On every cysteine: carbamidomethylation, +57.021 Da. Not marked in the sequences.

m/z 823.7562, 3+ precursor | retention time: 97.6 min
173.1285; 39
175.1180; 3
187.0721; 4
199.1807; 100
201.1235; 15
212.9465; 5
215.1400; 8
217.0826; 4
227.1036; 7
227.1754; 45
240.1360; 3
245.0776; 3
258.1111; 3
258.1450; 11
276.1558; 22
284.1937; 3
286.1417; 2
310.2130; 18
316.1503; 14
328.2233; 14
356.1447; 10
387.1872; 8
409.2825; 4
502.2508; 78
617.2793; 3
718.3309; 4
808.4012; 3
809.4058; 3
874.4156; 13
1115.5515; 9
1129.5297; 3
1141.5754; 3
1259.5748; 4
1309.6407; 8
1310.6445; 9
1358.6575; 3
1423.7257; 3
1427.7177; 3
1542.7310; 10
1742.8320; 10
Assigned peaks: 276.16 is y2; 502.25 is y4; 617.28 is y5; 718.33 is y6; 874.42 is y8; 1115.55 is y10; 1309.64 is y12; 227.18 is b2; 328.22 is b3; 258.15 is y2-H2O; 387.19 is y3-H2O; 310.21 is b3-H2O; 409.28 is b4-H2O; 199.18 is a2; 173.13 is internal TV-CO; 187.07 is internal DA; 201.12 is internal TV; 215.14 is internal IT; 217.08 is internal DT; 227.10 is internal PE; 258.11 is internal DAA; 286.14 is internal VDA; 316.15 is internal TVD; 356.14 is internal PEE; 1310.64 is y12 isotope
Peptide: LITVDAADTFLGHLQGVTDPEEK, high
PTMs: none
Molecular formula: C109H173N27O38
Precursor error: +1.3 ppm
Matched intensity: 88%
Protein: GMP synthase [glutamine-hydrolyzing] (guaA, A0AAD3ZXZ8)
Measured neutral mass: 2468.247 Da

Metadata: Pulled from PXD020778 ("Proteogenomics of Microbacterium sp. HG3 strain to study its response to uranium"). The sample originates from Microbacterium sp. Sample details: strain: HG3. Protein digestion was performed with trypsin. Instrument for these spectra: Q Exactive HF.